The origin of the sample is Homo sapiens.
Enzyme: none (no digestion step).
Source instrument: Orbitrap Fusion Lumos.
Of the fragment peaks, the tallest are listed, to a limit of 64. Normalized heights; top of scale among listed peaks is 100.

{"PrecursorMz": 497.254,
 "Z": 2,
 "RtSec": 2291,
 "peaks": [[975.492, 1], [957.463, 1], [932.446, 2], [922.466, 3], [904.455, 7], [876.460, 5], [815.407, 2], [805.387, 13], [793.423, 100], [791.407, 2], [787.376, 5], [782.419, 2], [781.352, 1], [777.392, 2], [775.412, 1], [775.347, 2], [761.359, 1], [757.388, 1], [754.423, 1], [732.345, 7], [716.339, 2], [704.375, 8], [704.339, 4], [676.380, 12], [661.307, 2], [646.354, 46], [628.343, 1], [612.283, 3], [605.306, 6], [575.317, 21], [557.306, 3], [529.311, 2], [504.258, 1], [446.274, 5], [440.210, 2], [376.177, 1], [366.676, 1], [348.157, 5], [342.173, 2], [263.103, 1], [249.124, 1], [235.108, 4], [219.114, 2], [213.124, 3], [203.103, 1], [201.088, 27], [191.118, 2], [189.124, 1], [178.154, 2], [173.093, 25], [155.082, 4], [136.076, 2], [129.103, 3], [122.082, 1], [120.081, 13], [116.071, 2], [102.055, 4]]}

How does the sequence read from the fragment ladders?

The precursor is at m/z 497.254, its charge is 2+, and its neutral mass is 992.493 Da.

y ions in order from the C-terminus, measured from water plus a proton (19.018):
y2 189.124: +170.106 = a gap consistent with A + V, or G + L/I
y4 446.274: +257.150 = a gap consistent with E + K, or R + T
y5 575.317: +129.043 = E
y6 646.354: +71.037 = A
y7 793.423: +147.069 = F
y8 922.466: +129.043 = E
Delta (MH+ - last y): 71.03 = A

b ladder, read from the N-terminal end, beginning with a proton (1.007):
b2 201.088: +200.081 = a gap consistent with A + E, or C + P
b3 348.157: +147.069 = F
b(n) 704.339: +356.182 = a stretch of undetermined residues
b(n) 805.387: +101.048 = T
b(n) 904.455: +99.068 = V
MH+ minus water minus the last b ion: 71.04 = A

Across the two ladders, b 704.339 to the complement of y 446.274: 156.11 = R

The peptide matched here is AEFAERTVA; its mass is calculated as 992.493 Da.

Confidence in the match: high, 99%
Identified fragments:
102.055	imm E
120.081	imm F
173.093	a2
189.124	y2
191.118	FA-CO internal
201.088	b2
219.114	FA internal
348.157	b3
446.274	y4
504.258	FAER internal
557.306	y5-H2O
575.317	y5
628.343	y6-H2O
646.354	y6
704.339	b6
775.412	y7-H2O
777.392	a7
787.376	b7-H2O
793.423	y7
805.387	b7
876.460	a8
904.455	b8
922.466	y8